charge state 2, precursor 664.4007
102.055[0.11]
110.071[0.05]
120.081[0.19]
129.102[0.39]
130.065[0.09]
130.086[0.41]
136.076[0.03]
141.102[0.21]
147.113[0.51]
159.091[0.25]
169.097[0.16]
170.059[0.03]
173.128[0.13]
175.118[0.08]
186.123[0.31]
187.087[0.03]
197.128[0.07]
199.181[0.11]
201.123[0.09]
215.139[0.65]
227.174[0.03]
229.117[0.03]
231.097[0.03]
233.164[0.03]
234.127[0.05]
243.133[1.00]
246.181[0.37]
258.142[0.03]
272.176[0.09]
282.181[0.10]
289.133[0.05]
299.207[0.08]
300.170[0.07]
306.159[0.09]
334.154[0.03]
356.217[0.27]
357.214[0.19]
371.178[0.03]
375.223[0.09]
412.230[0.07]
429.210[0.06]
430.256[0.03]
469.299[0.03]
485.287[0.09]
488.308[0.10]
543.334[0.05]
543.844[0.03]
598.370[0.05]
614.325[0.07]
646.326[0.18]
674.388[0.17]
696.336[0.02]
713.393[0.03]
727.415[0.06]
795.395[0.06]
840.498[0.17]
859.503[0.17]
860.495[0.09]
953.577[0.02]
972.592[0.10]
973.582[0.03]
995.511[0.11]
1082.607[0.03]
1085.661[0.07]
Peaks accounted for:
y1 +K	147.113
y2 +V	246.181
y3 +E	375.223
y4 +I	488.308
y5 +W	674.388
y6 +K(+57.02)	859.503
y6²⁺	430.256
y7 +L	972.592
y8 +L	1085.661
y8²⁺	543.334
b2 +LE	243.133
b3 +L	356.217
b4 +L	469.299
b6 +K(+57.02)W	840.498
b7 +I	953.577
b8 +E	1082.607
y1-H2O	129.102
y1-NH3	130.086
y3-H2O	357.214
a2	215.139
LL-CO internal	199.181
EV-CO internal	201.123
LL internal	227.174
EV internal	229.117
WI-CO internal	272.176
LK(+57.02) internal	299.207
WI internal	300.170
WIE internal	429.210
LK(+57.02)W internal	485.287
LLK(+57.02)W internal	598.370
K(+57.02)WIE internal	614.325
E immonium	102.055
W immonium	159.091
Likeliest peptide: LELLK(+57.02)WIEVK
Estimated confidence: favoured, 75%
Not ruled out: nothing close

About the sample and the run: The sample is from Mus musculus. Protein digestion was performed with trypsin. Spectra from Q Exactive HF, fragmentation method HCD.